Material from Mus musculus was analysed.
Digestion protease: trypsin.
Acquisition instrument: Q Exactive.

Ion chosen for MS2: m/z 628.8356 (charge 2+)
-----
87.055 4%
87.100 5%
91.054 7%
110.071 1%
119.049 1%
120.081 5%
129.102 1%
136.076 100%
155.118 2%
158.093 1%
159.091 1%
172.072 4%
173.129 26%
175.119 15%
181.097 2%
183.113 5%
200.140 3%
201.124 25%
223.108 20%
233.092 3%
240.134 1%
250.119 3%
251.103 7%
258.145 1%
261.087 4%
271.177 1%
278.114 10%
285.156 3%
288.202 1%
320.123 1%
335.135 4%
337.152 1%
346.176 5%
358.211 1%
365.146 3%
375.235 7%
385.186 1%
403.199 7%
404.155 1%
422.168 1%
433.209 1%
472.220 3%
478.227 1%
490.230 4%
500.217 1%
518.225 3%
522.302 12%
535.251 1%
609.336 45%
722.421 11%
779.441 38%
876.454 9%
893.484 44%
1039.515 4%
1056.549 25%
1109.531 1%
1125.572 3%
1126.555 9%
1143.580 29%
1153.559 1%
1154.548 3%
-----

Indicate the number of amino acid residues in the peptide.
11 amino acid residues.

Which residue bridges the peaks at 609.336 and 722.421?
The separation is 113.085, consistent with leucine or isoleucine (L/I) at residue mass 113.084.

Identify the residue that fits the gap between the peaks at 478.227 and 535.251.
Observed difference: 57.024. Matching residue: glycine (G). Residue mass: 57.021.

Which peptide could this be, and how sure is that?
ISYNGLSFSIR
Match confidence: confident

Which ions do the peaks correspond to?
87.055,immonium N
120.081,immonium F
136.076,immonium Y
158.093,y(1)-NH3
172.072,NG internal
173.129,a(2)
175.119,y(1)
183.113,b(2)-H2O
201.124,b(2)
223.108,SY-CO internal
233.092,SY-H2O internal
240.134,GLS-H2O internal
250.119,YN-CO internal
251.103,SY internal
258.145,GLS internal
271.177,y(2)-NH3
278.114,YN internal
285.156,NGL internal
288.202,y(2)
335.135,YNG internal
346.176,b(3)-H2O
358.211,y(3)-NH3
365.146,SYN internal
375.235,y(3)
422.168,SYNG internal
478.227,b(4)
518.225,b(5)-NH3
522.302,y(4)
535.251,b(5)
609.336,y(5)
722.421,y(6)
779.441,y(7)
876.454,y(8)-NH3
893.484,y(8)
1039.515,y(9)-NH3
1056.549,y(9)
1125.572,y(10)-H2O
1126.555,y(10)-NH3
1143.580,y(10)

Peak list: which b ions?
b2, b4 and b5.

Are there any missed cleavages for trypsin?
Zero.